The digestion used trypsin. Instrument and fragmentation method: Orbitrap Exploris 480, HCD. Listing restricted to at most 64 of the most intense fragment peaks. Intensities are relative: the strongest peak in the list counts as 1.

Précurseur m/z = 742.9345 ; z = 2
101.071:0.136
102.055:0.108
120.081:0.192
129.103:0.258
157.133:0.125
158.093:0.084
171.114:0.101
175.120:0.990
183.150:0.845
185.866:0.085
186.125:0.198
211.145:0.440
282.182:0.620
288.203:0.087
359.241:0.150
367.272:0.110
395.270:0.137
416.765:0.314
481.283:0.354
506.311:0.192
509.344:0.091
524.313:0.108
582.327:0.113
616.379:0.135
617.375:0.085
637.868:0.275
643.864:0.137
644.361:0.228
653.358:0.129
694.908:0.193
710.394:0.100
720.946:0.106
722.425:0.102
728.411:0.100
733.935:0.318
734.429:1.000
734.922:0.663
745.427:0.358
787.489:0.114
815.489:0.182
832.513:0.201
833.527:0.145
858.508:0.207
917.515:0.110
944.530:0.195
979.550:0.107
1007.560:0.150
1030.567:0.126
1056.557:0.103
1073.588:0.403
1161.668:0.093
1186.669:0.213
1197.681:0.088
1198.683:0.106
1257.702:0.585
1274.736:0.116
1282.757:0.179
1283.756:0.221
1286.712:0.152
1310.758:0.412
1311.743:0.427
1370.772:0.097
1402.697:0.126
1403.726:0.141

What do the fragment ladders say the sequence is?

For the precursor at m/z 742.9345 in charge state 2+, the neutral mass is 1483.854 Da.

y series (read from the C-terminus; start 19.018, water plus a proton):
y1 175.120: +156.102 = R
y2 288.203: +113.083 = L/I
y3 359.241: +71.038 = A
y4 506.311: +147.070 = F
y ion 832.513: +326.202 = a stretch that the mass alone does not identify
y ion 1274.736: +442.223 = a stretch that the mass alone does not identify
Remaining mass between the last y ion and MH+: 210.13 = possibly L/I + P (order not shown)

b ions: N-terminus first, starting mass one proton (1.007):
b2 211.145: +210.138 = possibly L/I + P (order not shown)
b3 282.182: +71.037 = A
b4 395.270: +113.088 = L/I
b5 524.313: +129.043 = E
b6 653.358: +129.045 = E
b ion 979.550: +326.192 = a stretch that the mass alone does not identify
b ion 1310.758: +331.208 = a stretch that the mass alone does not identify
From the last b ion to the whole peptide (MH+, less water): 156.09 = R

Combined: <gap 210.138>ALEE<gap 326.192>FALR. These steps give only the mass of each gap. Read L as L or I.

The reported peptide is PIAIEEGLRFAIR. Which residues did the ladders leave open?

PI accounts for the 210.138 gap (calc. 210.137).
GLR accounts for the 326.192 gap (calc. 326.207).
Peptide mass: 1483.851 Da (calculated).

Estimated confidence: 99%
Matched peaks: E immonium (102.06) | F immonium (120.08) | y1-17 (158.09) | internal GL (171.11) | y1 (175.12) | a2 (183.15) | b2 (211.15) | b3 (282.18) | y2 (288.20) | y3 (359.24) | a4 (367.27) | b4 (395.27) | y7(2+) (416.77) | y8(2+) (481.28) | y4 (506.31) | b5 (524.31) | y11(2+) (637.87) | b6 (653.36) | precursor-18(2+) (733.94) | precursor-17(2+) (734.43) | y7-17 (815.49) | y7 (832.51) | y8-17 (944.53) | b9 (979.55) | y9-17 (1073.59) | y10-17 (1186.67) | b11 (1197.68) | b11+i (1198.68) | y11-17 (1257.70) | y11 (1274.74) | a12 (1282.76) | a12+i (1283.76) | b12 (1310.76) | y12-17 (1370.77)